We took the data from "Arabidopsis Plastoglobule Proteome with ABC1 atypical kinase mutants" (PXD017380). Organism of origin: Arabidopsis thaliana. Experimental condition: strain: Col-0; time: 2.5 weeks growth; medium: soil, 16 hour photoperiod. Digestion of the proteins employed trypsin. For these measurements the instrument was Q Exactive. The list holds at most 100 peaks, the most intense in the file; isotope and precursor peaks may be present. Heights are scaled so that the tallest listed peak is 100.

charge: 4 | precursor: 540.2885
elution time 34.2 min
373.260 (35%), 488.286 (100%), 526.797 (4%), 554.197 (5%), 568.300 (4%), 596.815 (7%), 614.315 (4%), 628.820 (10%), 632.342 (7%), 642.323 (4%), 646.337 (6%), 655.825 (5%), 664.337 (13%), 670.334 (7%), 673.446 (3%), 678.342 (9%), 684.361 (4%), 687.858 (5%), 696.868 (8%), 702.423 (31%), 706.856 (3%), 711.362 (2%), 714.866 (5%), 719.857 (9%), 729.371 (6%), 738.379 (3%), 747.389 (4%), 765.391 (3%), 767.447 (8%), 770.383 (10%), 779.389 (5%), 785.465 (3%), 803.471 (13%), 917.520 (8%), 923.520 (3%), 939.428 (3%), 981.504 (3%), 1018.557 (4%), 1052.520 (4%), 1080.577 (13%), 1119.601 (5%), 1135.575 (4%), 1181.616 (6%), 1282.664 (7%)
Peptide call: AGM(ox)YDEKKLFGVTTLDVVR (fairly confident)
Chemical formula: C96H156N24O30S; Theoretical neutral mass: 2157.1140 Da; Backbone bonds with an ion: 8 of 18; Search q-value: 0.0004; Order not shown by the fragments: A1-D5, E6-K8, F10-V12, V17-R19
Explained peaks: 373.260 = y3; 488.286 = y4; 554.197 = b5; 678.342 = b12++; 702.423 = y6; 719.857 = b13-H2O++; 770.383 = b14-H2O++; 779.389 = b14++; 785.465 = y7-H2O; 803.471 = y7; 939.428 = b8; 1052.520 = b9